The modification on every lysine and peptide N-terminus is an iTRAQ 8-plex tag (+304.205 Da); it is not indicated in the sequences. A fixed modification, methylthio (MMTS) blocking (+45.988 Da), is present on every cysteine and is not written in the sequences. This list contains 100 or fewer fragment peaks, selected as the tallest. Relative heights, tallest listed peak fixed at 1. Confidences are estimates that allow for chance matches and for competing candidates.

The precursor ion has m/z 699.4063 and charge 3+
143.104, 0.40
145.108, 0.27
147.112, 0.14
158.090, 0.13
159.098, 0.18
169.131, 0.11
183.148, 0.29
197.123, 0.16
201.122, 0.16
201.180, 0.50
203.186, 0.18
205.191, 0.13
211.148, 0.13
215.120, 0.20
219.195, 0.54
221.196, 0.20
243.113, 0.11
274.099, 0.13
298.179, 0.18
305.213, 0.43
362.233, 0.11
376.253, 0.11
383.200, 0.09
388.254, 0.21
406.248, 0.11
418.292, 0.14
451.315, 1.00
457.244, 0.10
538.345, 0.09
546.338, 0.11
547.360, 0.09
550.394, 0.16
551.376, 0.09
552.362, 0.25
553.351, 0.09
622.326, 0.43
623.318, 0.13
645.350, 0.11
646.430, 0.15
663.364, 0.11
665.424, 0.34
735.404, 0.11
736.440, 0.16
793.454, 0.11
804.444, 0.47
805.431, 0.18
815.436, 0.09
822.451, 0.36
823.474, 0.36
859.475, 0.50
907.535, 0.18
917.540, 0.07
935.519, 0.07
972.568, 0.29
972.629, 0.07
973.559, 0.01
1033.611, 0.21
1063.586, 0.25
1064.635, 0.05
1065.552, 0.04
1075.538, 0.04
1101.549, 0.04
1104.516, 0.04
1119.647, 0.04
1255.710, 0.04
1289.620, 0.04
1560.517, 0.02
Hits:
1. TTDLSIQPLSADVK 99%
PTMs: only the fixed ones
Molecular formula: C78[13C]14H158N22[15N]2O30
Calculated mass: 2095.1986 Da
Precursor mass error: -0.7 ppm
Backbone bonds with an ion: 10 of 13
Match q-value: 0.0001
Protein match: Protein AHNAK2 (AHNAK2, Q8IVF2)
Assignments: 451.32 y1; 804.44 b5-H2O; 305.21 tag ion; 622.33 b3; 823.47 y5; 822.45 b5; 665.42 y3; 1063.59 b7; 1033.61 y7; 907.54 a6; 550.39 y2; 736.44 y4; 274.10 int SAD; 735.40 b4; 935.52 b6; 917.54 b6-H2O; 1255.71 b9-H2O

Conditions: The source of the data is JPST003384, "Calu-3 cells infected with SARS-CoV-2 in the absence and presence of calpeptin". Taxonomy: Homo sapiens. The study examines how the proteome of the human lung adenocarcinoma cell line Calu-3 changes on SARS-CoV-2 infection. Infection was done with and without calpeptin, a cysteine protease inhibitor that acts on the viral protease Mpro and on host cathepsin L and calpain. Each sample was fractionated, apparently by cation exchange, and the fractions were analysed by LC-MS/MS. Protease for the digest: trypsin. Note that the instrument was TripleTOF 5600.